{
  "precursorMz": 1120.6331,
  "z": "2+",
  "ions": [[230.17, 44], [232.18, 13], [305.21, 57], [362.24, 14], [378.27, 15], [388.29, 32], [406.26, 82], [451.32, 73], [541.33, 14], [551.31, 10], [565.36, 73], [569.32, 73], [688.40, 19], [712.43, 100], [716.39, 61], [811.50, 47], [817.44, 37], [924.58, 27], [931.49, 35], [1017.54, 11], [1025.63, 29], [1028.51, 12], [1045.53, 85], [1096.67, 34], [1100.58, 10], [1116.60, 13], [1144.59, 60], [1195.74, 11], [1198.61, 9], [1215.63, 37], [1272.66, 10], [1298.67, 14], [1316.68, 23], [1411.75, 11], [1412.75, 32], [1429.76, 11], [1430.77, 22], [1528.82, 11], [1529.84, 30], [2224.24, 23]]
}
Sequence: (+304.21)-TYFTNNVATLVFNK(+304.21) (confidence 99%)
Modified residues: a TMTpro tag on the N-terminus and a TMTpro tag on K14; Mass error: +0.8 ppm; Share of listed intensity explained: 83%; Bond coverage: 13 of 13; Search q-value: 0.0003; Protein: Titin (Ttn, A2ASS6); Location: 7015-7028; Measured neutral mass: 2239.252 Da; Stretches of unproven order: none
Peak labels: 305.21: tag ion; 378.27: a1; 406.26: b1; 451.32: y1; 541.33: a2; 551.31: b2-H2O; 565.36: y2; 569.32: b2; 688.40: a3; 712.43: y3; 716.39: b3; 811.50: y4; 817.44: b4; 924.58: y5; 931.49: b5; 1017.54: a6; 1025.63: y6; 1028.51: b6-NH3; 1045.53: b6; 1096.67: y7; 1116.60: a7; 1144.59: b7; 1195.74: y8; 1198.61: b8-NH3; 1215.63: b8; 1298.67: b9-H2O; 1316.68: b9; 1411.75: b10-H2O; 1429.76: b10; 1528.82: b11

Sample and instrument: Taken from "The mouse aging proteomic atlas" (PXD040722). Organism: Mus musculus. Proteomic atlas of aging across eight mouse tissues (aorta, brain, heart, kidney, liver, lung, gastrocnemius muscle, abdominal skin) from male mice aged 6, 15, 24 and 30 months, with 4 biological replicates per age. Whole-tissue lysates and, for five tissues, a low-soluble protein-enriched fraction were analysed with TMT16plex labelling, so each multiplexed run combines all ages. Sample details: strain: C57BL/6J; genotype: wild type; mixed in run: ages 6, 15, 24 and 30 months. The proteins had been digested by trypsin. These spectra were measured on Orbitrap Fusion Lumos.